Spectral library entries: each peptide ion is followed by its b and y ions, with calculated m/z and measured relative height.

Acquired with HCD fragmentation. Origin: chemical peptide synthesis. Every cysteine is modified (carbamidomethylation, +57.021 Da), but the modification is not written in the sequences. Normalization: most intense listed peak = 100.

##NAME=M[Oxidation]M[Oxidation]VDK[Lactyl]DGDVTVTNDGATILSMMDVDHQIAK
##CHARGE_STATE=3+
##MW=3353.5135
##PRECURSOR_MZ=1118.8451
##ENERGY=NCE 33
m/z;Intensity (%);annotation
147.113;35;y1
218.150;20;y2
295.078;83;b2
331.234;15;y3
394.146;28;b3
441.173;17;b7^2
459.293;19;y4
509.173;41;b4
596.352;75;y5
694.339;12;y12^2
709.290;15;b5
711.378;31;y6
810.447;27;y7
824.316;22;b6
881.338;11;b7
925.474;33;y8
996.365;61;b8
1056.514;42;y9
1095.433;22;b9
1187.555;32;y10
1196.481;20;b10
1274.587;100;y11
1387.671;90;y12
1500.755;26;y13
1601.803;23;y14
1729.861;13;y16

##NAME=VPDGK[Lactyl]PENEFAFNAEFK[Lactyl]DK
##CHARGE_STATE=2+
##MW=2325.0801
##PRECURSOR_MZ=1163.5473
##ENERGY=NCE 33
m/z;Intensity (%);annotation
147.113;13;y1
197.128;19;b2
262.140;29;y2
312.155;21;b3
369.177;26;b4
462.256;55;y3
569.293;100;b5
609.324;67;y4
738.367;35;y5
794.868;10;b14^2
809.404;33;y6
879.404;9;y14^2
923.447;45;y7
1070.515;49;y8
1141.552;36;y9
1256.579;10;b11
1288.621;36;y10
1417.663;8;y11
1531.706;18;y12
1660.749;9;y13
1757.802;100;y14

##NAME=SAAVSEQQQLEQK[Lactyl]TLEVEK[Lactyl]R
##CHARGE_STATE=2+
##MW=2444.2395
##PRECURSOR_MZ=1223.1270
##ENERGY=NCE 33
m/z;Intensity (%);annotation
175.119;61;y1
230.114;55;b3
375.235;100;y2
732.389;74;y5
845.473;49;y6
946.520;63;y7
1403.738;98;y10
1516.822;77;y11
1644.880;56;y12

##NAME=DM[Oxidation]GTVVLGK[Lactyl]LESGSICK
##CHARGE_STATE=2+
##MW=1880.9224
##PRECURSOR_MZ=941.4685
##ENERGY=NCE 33
m/z;Intensity (%);annotation
147.113;35;y1
263.070;100;b2
320.091;50;b3
421.139;90;b4
520.207;44;b5
564.281;40;y5
619.276;43;b6
659.832;7;b12^2
732.360;14;b7
989.497;14;b9
1093.556;7;y9
1150.577;54;y10
1318.656;7;b12
1619.867;11;y15

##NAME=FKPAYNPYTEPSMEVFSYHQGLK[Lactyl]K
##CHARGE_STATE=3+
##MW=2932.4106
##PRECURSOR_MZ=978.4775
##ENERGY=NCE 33
m/z;Intensity (%);annotation
147.113;76;y1
276.171;42;b2
347.229;65;y2
590.311;52;y9^2
645.393;40;y5
721.367;37;b6
782.452;100;y6
861.930;35;y14^2
945.515;47;y7
1032.547;42;y8
1107.033;39;y18^2
1179.616;100;y9
1722.852;54;y14

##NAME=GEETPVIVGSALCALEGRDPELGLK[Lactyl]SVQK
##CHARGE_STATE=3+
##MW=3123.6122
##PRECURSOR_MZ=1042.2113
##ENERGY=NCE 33
m/z;Intensity (%);annotation
147.113;22;y1
187.071;100;b2
275.171;19;y2
316.114;36;b3
374.240;14;y3
417.162;36;b4
461.272;36;y4
514.214;10;b5
613.283;19;b6
661.388;26;y5
726.367;23;b7
831.493;26;y7
944.578;16;y8
1150.599;23;y21^2
1170.673;74;y10